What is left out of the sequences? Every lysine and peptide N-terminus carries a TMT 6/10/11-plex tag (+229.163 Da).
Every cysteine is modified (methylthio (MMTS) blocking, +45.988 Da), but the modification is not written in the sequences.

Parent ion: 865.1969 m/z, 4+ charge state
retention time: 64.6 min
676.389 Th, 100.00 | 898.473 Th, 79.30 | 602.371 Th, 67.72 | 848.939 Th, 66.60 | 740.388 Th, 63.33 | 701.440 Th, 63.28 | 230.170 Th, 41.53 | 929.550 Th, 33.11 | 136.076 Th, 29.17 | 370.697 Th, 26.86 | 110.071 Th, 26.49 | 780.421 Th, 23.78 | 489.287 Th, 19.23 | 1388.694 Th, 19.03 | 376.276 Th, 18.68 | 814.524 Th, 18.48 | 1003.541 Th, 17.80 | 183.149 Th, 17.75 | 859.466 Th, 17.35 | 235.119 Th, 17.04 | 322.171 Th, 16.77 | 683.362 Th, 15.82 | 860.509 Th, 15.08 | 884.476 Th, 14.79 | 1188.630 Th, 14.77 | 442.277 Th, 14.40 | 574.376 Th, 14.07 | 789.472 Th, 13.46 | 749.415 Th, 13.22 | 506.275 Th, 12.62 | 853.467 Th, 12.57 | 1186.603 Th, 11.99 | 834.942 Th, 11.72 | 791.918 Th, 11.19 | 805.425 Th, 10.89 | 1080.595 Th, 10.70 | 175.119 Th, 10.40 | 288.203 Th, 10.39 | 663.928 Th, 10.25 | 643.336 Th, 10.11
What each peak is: 175.119 y1 +R, 506.275 y4 +AIM(ox), 643.336 y5 +H, 322.171 y5^2+, 740.388 y6 +P, 370.697 y6^2+, 853.467 y7 +L, 489.287 b3 +TTG, 602.371 b4 +I, 701.440 b5 +V, 814.524 b6 +L, 929.550 b7 +D, 1188.630 b10 +SGD, 791.918 b14^2+, 848.939 b15^2+ +N, 898.473 b16^2+ +V, 442.277 y4-64, 676.389 y6-64, 789.472 y7-64, 860.509 y8-64, 1080.595 y10-64, 574.376 a4, 235.119 int. PH, 110.071 immonium H, 136.076 immonium Y, 230.170 whole tag
Best hit: TTGIVLDSGDGVTHNVP(ox)IYEGYALPHAIM(ox)R
ID confidence: less likely
Neutral mass: 3456.758 Da

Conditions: Origin (species): Mus musculus. Recorded for this sample: strain: C57BL/6J; material: quadriceps muscle; extract: TiO2 phosphopeptide enrichment (acetyl-lysine flow-through); sex: male; mixed groups: young, aged, aged + Corylin, pooled reference. Protease for the digest: trypsin. Instrument | Orbitrap Fusion Lumos.